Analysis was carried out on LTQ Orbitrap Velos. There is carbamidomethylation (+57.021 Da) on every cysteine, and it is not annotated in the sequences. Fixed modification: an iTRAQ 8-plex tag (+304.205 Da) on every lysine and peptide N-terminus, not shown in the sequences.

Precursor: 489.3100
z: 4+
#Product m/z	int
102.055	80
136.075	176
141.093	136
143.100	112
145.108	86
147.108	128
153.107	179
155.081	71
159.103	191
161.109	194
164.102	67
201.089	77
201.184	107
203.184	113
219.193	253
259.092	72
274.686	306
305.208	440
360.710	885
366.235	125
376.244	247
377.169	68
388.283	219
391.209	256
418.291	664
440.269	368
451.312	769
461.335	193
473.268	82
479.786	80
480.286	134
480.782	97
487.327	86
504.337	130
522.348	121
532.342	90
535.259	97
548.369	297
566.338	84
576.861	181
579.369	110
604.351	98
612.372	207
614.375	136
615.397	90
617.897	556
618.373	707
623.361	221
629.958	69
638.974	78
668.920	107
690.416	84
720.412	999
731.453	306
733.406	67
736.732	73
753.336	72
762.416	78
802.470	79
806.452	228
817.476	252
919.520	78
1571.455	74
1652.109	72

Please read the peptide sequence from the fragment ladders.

The precursor has m/z 489.3100 and charge 4+, which gives a neutral mass of 1953.211 Da.

Reading the y ions from the C-terminus, with water plus a proton (19.018) as the start:
y1 451.312: +432.294 = K(+304.21)
y2 566.338: +115.026 = D
y3 623.361: +57.023 = G
y4 720.412: +97.051 = P
From the last y ion to the intact peptide (MH+): 1233.81 = a gap, not read here

b fragments, read from the N-terminus, starting with one proton (1.007):
b1 418.291: +417.284 = L/I with the terminal +304.21
b3 618.373: +200.082 = possibly A + E (order not shown)
b4 731.453: +113.080 = L/I

b 731.453 plus y 720.412 differs from the neutral mass plus two protons by 503.36 = a gap, not read here

These singly charged ions give only part of the sequence: L(200.082 Da)L(503.36 Da)PGDK. Mass does not tell L from I, so L stands for either.

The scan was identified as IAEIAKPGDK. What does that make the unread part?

200.082 = AE (calculated 200.080)
503.36 = AK(+304.21) (calculated 503.337)
Total: 1953.203 Da calculated, 1953.211 Da from the precursor.

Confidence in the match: 0.99
Fragment ions:
m/z 720.412: y4
m/z 360.710: y4^2
m/z 451.312: y1
m/z 618.373: b3
m/z 418.291: b1
m/z 617.897: b6^2
m/z 305.208: intact tag
m/z 731.453: b4
m/z 623.361: y3
m/z 612.372: y6^2
m/z 461.335: a2
m/z 576.861: y5^2
m/z 504.337: int(AK)
m/z 668.920: y7^2
m/z 566.338: y2
m/z 102.055: immonium E
m/z 155.081: int(PG)